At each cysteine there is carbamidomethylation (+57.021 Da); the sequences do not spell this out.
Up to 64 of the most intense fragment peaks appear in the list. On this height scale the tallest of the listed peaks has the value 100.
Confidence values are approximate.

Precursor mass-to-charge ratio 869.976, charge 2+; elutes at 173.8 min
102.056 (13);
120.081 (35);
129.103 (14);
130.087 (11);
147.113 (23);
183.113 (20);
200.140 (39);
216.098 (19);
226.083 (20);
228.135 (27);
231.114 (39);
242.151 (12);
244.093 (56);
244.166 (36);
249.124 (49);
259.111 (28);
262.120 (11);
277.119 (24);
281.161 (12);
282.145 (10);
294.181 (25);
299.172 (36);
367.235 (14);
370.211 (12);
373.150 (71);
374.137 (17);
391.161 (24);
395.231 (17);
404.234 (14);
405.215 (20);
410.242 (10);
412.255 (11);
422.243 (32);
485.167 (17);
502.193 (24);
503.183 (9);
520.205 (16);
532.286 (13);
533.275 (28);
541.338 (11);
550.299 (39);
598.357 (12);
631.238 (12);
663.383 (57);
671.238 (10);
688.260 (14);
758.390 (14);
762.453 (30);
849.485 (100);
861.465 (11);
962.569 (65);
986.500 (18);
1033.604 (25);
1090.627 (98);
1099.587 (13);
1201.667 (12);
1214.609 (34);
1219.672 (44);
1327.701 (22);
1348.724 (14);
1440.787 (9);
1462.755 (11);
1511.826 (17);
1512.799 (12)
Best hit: QVALLDIDICGPSIPK [0.99]
Chemical formula: C77H131N19O24S | Calculated monoisotopic mass: 1737.9335 Da | Backbone bonds with an ion: 11 of 15 | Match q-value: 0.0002 | Observed mass: 1737.937 Da
Peak labels:
| m/z | ion |
|---|---|
| 200.140 | a2 |
| 550.299 | y10^2 |
| 244.166 | y2 |
| 299.172 | b3 |
| 1214.609 | y11 |
| 228.135 | b2 |
| 147.113 | y1 |
| 1327.701 | y12 |
| 986.500 | y9 |
| 395.231 | b4-NH3 |
| 1511.826 | y14 |
| 129.103 | y1-H2O |
| 758.390 | y7 |
| 1099.587 | y10 |
| 598.357 | y6 |
| 281.161 | b3-H2O |
| 412.255 | b4 |
| 130.087 | y1-NH3 |
| 861.465 | parent-NH3^2 |
| 541.338 | y5 |
| 282.145 | b3-NH3 |
| 1440.787 | y13 |
Probably co-isolated: EFNEEGALSVLQQFK/2 at m/z 869.93, with b2 277.119, y2 294.181, b3 391.161, y3 422.243, b4 520.205, y5 663.383, y6 762.453, y7 849.485, y8 962.569, y9 1033.604, y10 1090.627, y11 1219.672, y13 1462.755

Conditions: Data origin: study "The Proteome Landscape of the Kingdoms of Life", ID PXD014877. Experimental condition: organism: Gallus gallus; fraction: high-pH fraction 7. Protease: trypsin. These are HCD spectra acquired on Q Exactive.